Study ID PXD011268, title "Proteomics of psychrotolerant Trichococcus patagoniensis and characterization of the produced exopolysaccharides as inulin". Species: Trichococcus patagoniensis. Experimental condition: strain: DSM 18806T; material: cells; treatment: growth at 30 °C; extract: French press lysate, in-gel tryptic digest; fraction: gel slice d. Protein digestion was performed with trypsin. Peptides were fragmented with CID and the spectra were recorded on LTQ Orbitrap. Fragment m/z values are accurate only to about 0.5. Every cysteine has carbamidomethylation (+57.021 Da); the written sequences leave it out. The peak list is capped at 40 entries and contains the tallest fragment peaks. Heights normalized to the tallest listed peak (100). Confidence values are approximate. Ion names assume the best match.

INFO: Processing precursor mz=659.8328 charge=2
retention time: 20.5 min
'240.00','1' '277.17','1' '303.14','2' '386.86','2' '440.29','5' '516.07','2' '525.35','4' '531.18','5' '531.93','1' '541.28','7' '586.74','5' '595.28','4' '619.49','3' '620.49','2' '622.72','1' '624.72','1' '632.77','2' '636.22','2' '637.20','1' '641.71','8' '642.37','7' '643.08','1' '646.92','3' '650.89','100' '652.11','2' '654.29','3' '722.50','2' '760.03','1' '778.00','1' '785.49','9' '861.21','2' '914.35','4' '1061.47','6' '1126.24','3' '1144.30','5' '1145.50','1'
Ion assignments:
y2	303.14
y3	440.29
y4	541.28
y5	654.29
y6	785.49
y7	914.35
y8	1061.47
y8(2+)	531.18
y9(2+)	595.28
b9	1144.30
y5-18	636.22
b4-18	516.07
precursor-18(2+)	650.89
y5-18 13C	637.20
Top candidate: EQFEMLTHKR
Confidence: 0.99
Modifications: none | Error: +0.8 ppm | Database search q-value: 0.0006 | Source protein: Small ribosomal subunit protein uS10 (rpsJ, A0A2T5IPA1) | Position in protein: 63-72 | Protein's organism: Trichococcus patagoniensis | Measured neutral mass: 1317.651 Da